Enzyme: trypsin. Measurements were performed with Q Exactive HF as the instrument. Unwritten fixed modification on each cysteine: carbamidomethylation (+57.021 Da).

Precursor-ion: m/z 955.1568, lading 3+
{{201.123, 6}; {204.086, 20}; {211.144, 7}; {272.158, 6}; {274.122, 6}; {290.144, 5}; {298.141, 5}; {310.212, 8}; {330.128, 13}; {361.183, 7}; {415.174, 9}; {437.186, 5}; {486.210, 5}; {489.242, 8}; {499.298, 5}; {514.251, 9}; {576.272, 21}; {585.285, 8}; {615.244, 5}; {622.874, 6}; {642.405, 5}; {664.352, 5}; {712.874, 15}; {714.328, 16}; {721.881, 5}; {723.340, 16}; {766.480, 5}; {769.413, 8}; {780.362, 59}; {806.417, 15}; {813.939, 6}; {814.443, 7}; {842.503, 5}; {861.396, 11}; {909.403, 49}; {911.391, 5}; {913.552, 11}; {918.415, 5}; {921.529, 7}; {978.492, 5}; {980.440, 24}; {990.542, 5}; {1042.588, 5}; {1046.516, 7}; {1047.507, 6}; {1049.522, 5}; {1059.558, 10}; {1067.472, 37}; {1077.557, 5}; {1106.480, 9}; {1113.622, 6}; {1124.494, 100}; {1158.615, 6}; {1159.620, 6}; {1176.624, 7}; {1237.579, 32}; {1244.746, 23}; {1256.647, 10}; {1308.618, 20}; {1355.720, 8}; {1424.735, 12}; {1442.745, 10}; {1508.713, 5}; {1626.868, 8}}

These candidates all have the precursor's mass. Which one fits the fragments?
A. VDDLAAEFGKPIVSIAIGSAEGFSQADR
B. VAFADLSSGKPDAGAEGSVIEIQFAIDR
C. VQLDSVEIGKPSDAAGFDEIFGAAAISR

A.

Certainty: almost certain, 99%
Fragment ions:
internal-SI: 201.123
internal-PI: 211.144
internal-SIA: 272.158
y2: 290.144
internal-PIV: 310.212
b3: 330.128
y3: 361.183
y4: 489.242
b5: 514.251
y5: 576.272
b6: 585.285
b14-18^2: 712.874
b7: 714.328
b14^2: 721.881
y6: 723.340
b15-18^2: 769.413
y7: 780.362
b16^2: 813.939
b16^2 iso1: 814.443
b8: 861.396
y8: 909.403
b9: 918.415
y9: 980.440
b10: 1046.516
y10: 1067.472
y11-18: 1106.480
y11: 1124.494
y12: 1237.579
b12: 1256.647
y13: 1308.618
b13: 1355.720
b14-18: 1424.735
b14: 1442.745
b16: 1626.868